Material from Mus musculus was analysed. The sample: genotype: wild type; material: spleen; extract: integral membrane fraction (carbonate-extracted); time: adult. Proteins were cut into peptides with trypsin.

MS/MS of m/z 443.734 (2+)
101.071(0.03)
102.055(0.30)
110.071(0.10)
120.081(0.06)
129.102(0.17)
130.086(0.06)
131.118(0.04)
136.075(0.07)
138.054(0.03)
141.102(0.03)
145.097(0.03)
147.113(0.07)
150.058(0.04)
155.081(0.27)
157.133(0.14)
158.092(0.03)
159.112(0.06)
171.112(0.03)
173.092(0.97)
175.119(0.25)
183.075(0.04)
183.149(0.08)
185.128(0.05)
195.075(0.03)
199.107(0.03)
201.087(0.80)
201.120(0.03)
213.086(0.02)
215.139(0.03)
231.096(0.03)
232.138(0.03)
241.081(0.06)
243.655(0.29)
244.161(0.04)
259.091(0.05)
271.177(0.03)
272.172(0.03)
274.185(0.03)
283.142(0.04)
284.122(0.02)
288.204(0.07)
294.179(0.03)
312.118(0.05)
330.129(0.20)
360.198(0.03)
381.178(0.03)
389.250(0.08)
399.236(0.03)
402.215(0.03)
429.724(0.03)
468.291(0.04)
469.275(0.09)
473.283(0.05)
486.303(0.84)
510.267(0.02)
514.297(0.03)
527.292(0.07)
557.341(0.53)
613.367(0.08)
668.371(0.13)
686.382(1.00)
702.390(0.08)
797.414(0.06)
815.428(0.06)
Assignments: 175.119 y1 | 288.204 y2 | 389.250 y3 | 486.303 y4 | 243.655 y4++ | 557.341 y5 | 686.382 y6 | 815.428 y7 | 201.087 b2 | 330.129 b3 | 158.092 y1-NH3 | 271.177 y2-NH3 | 468.291 y4-H2O | 469.275 y4-NH3 | 668.371 y6-H2O | 797.414 y7-H2O | 183.075 b2-H2O | 312.118 b3-H2O | 173.092 a2 | 171.112 internal PT-CO | 199.107 internal PT | 215.139 internal TL | 231.096 internal EE-CO | 241.081 internal EE-H2O | 259.091 internal EE | 102.055 imm(E)
Rank 1: AEEAPTLR
How sure: 99%
Chemical formula: C37H63N11O14; Calculated monoisotopic mass: 885.4556 Da; Bonds covered: 7 of 7; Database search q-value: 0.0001; From protein: Protein disulfide-isomerase A2 (Pdia2, D3Z6P0); Location: 333-340; Taxon: Mus musculus